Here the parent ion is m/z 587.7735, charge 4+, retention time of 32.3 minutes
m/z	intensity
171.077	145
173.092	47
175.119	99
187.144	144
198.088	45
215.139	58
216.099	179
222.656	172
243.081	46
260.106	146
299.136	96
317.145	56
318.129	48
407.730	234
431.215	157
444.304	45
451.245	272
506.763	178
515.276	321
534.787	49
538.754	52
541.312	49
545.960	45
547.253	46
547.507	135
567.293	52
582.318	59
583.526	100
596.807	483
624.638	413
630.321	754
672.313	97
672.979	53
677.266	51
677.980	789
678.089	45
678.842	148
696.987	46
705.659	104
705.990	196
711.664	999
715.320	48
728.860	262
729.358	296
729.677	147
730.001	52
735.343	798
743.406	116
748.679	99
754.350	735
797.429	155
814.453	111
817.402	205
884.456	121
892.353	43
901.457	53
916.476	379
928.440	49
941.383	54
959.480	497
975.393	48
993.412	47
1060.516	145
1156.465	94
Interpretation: SGATC[+57.0215]GRSDTYYQSPTGDRIR [0.99]
Modifications: carbamidomethylation on C5 | Chemical formula: C95H150N32O36S | Theoretical neutral mass: 2347.0611 Da | Mass error: +1.6 ppm | Backbone bonds with an ion: 13 of 20 | From protein: Methyl-CpG-binding domain protein 1 (MBD1, Q9UIS9) | Residues: 24-44 | Precursor neutral mass: 2347.065 Da
Labelled peaks:
171.077	145	none
173.092	47	internal AT
175.119	99	y1
187.144	144	none
198.088	45	b3-H2O
215.139	58	none
216.099	179	b3
222.656	172	y3 2+
243.081	46	none
260.106	146	none
299.136	96	b4-H2O
317.145	56	b4
318.129	48	none
407.730	234	y7 2+
431.215	157	none
444.304	45	y3
451.245	272	y8 2+
506.763	178	y9-NH3 2+
515.276	321	y9 2+
534.787	49	none
538.754	52	none
541.312	49	none
545.960	45	none
547.253	46	none
547.507	135	none
567.293	52	none
582.318	59	none
583.526	100	none
596.807	483	y10 2+
624.638	413	y16 3+
630.321	754	none
672.313	97	none
672.979	53	none
677.266	51	none
677.980	789	y17 3+
678.089	45	none
678.842	148	none
696.987	46	none
705.659	104	none
705.990	196	none
711.664	999	y18 3+
715.320	48	none
728.860	262	y12 2+
729.358	296	y12 2+ iso1
729.677	147	none
730.001	52	none
735.343	798	y19 3+
743.406	116	none
748.679	99	none
754.350	735	y20 3+
797.429	155	y7-NH3
814.453	111	y7
817.402	205	none
884.456	121	y8-NH3
892.353	43	b9
901.457	53	none
916.476	379	none
928.440	49	none
941.383	54	none
959.480	497	none
975.393	48	b10-H2O
993.412	47	b10
1060.516	145	none
1156.465	94	b11

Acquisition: The specimen is from Homo sapiens. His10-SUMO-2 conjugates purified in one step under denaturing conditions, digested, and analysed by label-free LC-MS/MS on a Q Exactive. Sample conditions: strain: U2OS; treatment: hydroxyurea; time: 2 h; extract: His10-SUMO-2 conjugate purification (denaturing). Protease: trypsin. Fragmentation mode: HCD.